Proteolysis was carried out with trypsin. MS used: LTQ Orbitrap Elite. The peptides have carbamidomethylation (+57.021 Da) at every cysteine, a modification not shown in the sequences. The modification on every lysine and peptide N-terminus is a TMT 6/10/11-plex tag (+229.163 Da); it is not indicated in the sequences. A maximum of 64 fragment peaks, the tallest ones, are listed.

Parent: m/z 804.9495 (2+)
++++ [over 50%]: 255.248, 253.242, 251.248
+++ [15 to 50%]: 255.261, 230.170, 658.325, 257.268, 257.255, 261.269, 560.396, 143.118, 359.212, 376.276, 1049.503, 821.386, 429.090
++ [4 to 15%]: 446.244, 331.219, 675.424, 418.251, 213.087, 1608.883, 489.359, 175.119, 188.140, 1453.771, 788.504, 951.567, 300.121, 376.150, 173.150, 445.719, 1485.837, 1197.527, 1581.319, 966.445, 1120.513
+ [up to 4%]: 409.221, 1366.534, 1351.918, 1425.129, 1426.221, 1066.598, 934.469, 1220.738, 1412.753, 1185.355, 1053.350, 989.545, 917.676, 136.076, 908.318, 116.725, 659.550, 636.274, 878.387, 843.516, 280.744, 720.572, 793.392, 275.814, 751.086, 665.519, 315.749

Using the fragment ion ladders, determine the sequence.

The precursor, m/z 804.9495 with charge state 2+, has neutral mass 1607.884 Da.

We read the y series from the C-terminus, starting from water plus a proton (19.018):
y1 376.276: +357.258 = K(+229.16)
y2 489.359: +113.083 = L/I
y3 560.396: +71.037 = A
y4 675.424: +115.028 = D
y5 788.504: +113.080 = L/I
y6 951.567: +163.063 = Y
y7 1066.598: +115.031 = D
Last y ion to whole peptide (MH+): 542.29 = an unread stretch

Reading the b ions from the N-terminus, with a proton (1.007) as the start:
b1 359.212: +358.205 = E with the terminal +229.16
b2 446.244: +87.032 = S
b4 658.325: +212.081 = a gap that could be D + P
b5 821.386: +163.061 = Y
b6 934.469: +113.083 = L/I
b7 1049.503: +115.034 = D
Mass difference, last b ion to MH+ minus H2O: 541.38 = an unread stretch

The complement of y 1066.598 lies 97.06 from b 446.244: P

This spectrum was matched to ESPDYIDALK, which has a computed mass of 1607.881 Da. The ladders do not distinguish L from I.

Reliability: 0.99
Fragment annotation: 136.076 -> imm. Y | 230.170 -> intact tag | 300.121 -> internal-SPD | 331.219 -> a1 | 359.212 -> b1 | 376.150 -> internal-PDY | 376.276 -> y1 | 418.251 -> a2 | 446.244 -> b2 | 489.359 -> y2 | 560.396 -> y3 | 658.325 -> b4 | 675.424 -> y4 | 788.504 -> y5 | 793.392 -> a5 | 821.386 -> b5 | 934.469 -> b6 | 951.567 -> y6 | 1049.503 -> b7 | 1066.598 -> y7 | 1608.883 -> precursor